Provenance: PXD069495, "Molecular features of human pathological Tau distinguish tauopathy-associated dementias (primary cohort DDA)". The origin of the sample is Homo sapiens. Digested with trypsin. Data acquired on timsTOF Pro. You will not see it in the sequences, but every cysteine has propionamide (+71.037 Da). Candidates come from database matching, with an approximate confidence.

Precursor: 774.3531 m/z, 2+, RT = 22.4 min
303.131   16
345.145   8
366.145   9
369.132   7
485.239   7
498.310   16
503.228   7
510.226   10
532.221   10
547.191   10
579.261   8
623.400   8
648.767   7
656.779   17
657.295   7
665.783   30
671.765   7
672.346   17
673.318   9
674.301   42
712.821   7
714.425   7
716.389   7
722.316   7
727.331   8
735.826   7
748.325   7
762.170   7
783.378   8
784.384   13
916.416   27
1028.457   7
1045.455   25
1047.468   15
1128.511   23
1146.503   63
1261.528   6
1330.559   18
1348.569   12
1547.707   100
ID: SLSNTEDECTHLK (99%)
Modifications: only the fixed ones; Molecular formula: C62H102N18O26S; Calculated monoisotopic mass: 1546.6933 Da; Backbone bonds with an ion: 5 of 12; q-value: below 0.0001; Taxon: Homo sapiens; Order not fixed by the main ion series: S1-L2, S3-N4, D7-E8, C9-K13
Fragment annotation: int SNT = 303.131 | b5-H2O = 485.239 | y11-NH3 2+ = 665.783 | y5 = 672.346 | y11 2+ = 674.301 | y12-NH3 2+ = 722.316 | y6-H2O = 783.378 | y7 = 916.416 | y8 = 1045.455 | y9 = 1146.503 | y11-NH3 = 1330.559